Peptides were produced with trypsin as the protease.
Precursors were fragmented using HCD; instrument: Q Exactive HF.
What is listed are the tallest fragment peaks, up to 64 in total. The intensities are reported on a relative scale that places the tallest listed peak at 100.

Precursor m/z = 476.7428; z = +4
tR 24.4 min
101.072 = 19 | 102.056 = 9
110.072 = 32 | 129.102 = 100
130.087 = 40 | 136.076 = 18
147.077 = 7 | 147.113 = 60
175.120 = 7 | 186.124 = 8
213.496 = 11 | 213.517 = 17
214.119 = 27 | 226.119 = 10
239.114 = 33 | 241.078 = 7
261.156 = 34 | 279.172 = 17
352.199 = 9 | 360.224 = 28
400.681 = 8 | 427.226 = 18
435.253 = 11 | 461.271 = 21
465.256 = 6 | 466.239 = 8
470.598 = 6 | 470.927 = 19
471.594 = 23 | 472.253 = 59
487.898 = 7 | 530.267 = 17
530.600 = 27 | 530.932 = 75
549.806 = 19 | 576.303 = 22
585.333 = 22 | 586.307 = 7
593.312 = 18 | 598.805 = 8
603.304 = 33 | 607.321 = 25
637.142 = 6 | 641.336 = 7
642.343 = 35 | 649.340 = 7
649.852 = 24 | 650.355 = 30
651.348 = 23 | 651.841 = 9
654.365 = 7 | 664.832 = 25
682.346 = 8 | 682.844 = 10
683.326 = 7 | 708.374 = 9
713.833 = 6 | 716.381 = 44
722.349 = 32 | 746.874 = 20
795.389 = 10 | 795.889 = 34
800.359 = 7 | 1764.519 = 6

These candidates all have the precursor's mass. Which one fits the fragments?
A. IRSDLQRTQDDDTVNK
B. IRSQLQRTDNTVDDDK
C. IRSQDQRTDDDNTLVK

A (IRSDLQRTQDDDTVNK). Looking at matched b and y ions, we get 12 for A, 3 for B and 1 for C.

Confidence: very strong
Annotation: {"y1": 147.113, "y2": 261.156, "y3": 360.224, "y4": 461.271, "y5": 576.303, "b4": 472.253, "b5": 585.333, "b7++": 435.253, "b9++": 549.806, "b10++": 607.321, "b11++": 664.832, "b12++": 722.349, "y1-H2O": 129.102, "y1-NH3": 130.087, "b10-NH3++": 598.805, "b12-NH3++": 713.833, "imm Q": 101.072}